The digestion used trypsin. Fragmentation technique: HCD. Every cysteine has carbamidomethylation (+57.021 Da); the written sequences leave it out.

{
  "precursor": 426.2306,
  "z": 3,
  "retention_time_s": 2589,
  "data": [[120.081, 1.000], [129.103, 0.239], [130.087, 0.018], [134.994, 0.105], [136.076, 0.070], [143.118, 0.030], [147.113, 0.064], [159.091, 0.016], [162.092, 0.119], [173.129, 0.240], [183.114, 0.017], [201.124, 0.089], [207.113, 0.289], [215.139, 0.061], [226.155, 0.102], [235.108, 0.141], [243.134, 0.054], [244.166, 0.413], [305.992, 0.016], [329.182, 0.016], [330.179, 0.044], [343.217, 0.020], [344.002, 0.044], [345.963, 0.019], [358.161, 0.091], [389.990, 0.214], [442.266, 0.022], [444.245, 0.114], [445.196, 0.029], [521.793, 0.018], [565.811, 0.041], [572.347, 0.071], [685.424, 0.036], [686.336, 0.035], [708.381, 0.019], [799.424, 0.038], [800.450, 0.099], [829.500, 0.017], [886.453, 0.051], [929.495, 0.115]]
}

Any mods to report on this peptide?
Yes. Modification entry: deamidation on Q9.

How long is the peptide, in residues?
Number of residues: 11.

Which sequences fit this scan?
- FSIEDLKAQ[+0.9840]PK (confidence 99%)

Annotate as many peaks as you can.
120.081 [immonium F], 129.103 [y1-H2O], 130.087 [y1-NH3], 147.113 [y1], 173.129 [int. SI-CO], 183.114 [int. SI-H2O], 201.124 [int. SI], 207.113 [a2], 215.139 [int. IE-CO], 226.155 [y2-H2O], 235.108 [b2], 243.134 [int. IE], 244.166 [y2], 329.182 [int. KAQ[+0.9840]], 330.179 [b3-H2O], 343.217 [y6 2+], 358.161 [int. IED], 442.266 [int. LKAQ[+0.9840]], 444.245 [y4], 445.196 [int. SIED], 521.793 [y9 2+], 685.424 [y6], 800.450 [y7], 929.495 [y8]

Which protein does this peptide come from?
Thymocyte nuclear protein 1 (THYN1, Q9P016), residues 75 to 85.

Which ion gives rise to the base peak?
The signal at m/z 120.081 corresponds to immonium F, namely the immonium ion of phenylalanine.